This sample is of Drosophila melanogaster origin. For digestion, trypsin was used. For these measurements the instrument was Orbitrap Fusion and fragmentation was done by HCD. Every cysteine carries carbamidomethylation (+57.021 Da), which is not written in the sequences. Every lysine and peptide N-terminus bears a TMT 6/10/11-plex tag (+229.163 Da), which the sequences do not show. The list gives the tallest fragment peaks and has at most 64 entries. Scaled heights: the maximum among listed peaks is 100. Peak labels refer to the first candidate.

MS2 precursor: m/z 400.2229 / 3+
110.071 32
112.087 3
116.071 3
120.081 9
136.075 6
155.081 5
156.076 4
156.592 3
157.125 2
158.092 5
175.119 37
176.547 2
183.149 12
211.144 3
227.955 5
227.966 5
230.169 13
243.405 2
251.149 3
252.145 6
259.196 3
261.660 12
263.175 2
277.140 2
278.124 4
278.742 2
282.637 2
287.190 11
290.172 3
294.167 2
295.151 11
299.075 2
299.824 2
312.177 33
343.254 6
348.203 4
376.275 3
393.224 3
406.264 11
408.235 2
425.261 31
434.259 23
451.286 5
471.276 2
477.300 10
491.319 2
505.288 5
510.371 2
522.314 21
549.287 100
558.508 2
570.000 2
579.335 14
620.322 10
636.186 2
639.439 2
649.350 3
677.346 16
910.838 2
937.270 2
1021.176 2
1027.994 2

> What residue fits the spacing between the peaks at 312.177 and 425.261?
The two peaks differ by 113.084; this matches leucine or isoleucine (L/I), residue mass 113.084.

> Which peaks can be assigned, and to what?
175.119 y_1, 312.177 y_2, 156.592 y_2++, 425.261 y_3, 522.314 y_4, 261.660 y_4++, 579.335 y_5, 290.172 y_5++, 287.190 b_1, 434.259 b_2, 549.287 b_3, 620.322 b_4, 677.346 b_5, 158.092 y_1-NH3, 294.167 y_2-H2O, 295.151 y_2-NH3, 408.235 y_3-NH3, 505.288 y_4-NH3, 259.196 a_1, 406.264 a_2, 649.350 a_5, 155.081 GP internal, 183.149 PI-CO internal, 211.144 PI internal, 251.149 IH internal, 348.203 PIH internal, 110.071 H immonium, 112.087 R-NH3 immonium, 120.081 F immonium, 230.169 intact tag

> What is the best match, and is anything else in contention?
GFDAGPIHR
Certainty: 0.99

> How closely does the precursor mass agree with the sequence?
We calculate m/z 400.2225, so the error is +0.9 ppm.

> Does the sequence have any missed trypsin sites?
No.

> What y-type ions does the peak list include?
y1, y2, y3, y4 and y5.

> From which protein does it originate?
Tyrosine-protein phosphatase 69D (Ptp69D, P16620), residues 867 to 875.